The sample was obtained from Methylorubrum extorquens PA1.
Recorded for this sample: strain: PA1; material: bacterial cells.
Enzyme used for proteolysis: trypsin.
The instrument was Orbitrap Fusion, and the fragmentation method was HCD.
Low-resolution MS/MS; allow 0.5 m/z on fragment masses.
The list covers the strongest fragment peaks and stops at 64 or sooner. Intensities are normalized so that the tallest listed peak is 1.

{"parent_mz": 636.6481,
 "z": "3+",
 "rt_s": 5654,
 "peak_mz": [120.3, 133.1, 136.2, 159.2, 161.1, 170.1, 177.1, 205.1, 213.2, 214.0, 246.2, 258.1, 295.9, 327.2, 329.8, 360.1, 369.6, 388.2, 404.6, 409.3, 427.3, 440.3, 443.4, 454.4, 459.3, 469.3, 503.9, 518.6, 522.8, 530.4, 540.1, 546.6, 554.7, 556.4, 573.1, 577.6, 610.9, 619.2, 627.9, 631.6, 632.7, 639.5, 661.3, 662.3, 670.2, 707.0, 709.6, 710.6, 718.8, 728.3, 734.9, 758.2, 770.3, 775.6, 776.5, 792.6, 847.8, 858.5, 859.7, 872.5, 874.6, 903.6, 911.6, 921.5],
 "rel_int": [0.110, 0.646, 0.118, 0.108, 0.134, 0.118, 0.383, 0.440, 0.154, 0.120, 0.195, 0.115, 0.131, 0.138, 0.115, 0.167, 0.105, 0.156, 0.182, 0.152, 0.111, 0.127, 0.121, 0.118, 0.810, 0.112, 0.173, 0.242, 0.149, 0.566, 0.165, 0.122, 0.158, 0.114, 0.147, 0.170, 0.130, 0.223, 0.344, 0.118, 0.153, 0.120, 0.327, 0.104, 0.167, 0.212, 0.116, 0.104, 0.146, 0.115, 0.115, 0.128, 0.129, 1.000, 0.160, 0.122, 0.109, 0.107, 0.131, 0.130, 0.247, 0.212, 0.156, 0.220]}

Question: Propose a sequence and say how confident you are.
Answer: ADASQFETALVNMAVNAR, probability 99%

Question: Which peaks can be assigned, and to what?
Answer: 120.3 (immonium F); 159.2 (a2); 246.2 (y2); 258.1 (b3); 327.2 (b4-H2O); 360.1 (y3); 459.3 (y4); 530.4 (y5); 661.3 (y6); 662.3 (y6 isotope); 775.6 (y7); 776.5 (y7 isotope); 874.6 (y8); 921.5 (b9)